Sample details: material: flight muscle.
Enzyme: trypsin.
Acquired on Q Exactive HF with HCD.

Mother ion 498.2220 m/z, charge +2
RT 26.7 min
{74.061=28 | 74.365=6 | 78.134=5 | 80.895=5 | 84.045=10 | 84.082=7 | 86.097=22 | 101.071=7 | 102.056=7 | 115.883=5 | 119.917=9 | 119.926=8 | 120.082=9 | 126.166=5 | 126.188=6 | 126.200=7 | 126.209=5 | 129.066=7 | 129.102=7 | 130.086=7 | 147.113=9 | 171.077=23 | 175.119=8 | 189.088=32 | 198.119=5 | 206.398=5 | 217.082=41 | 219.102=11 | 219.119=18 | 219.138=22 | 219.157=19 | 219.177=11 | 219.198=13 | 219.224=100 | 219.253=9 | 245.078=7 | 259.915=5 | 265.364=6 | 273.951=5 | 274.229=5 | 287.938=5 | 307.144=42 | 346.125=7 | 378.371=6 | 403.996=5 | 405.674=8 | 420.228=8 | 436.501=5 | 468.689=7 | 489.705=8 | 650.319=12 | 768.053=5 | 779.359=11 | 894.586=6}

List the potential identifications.
TDETEIC[Carbamidomethyl]K [0.99]

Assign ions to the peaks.
a1 at 74.06; immonium E-H2O at 84.05; immonium K-NH3 at 84.08; immonium L/I at 86.10; immonium E at 102.06; y1-H2O at 129.10; y1-NH3 at 130.09; y1 at 147.11; a2 at 189.09; b2 at 217.08; y2 at 307.14; b3 at 346.13; y3 at 420.23; parent-NH3²⁺ at 489.71; y5 at 650.32; y6 at 779.36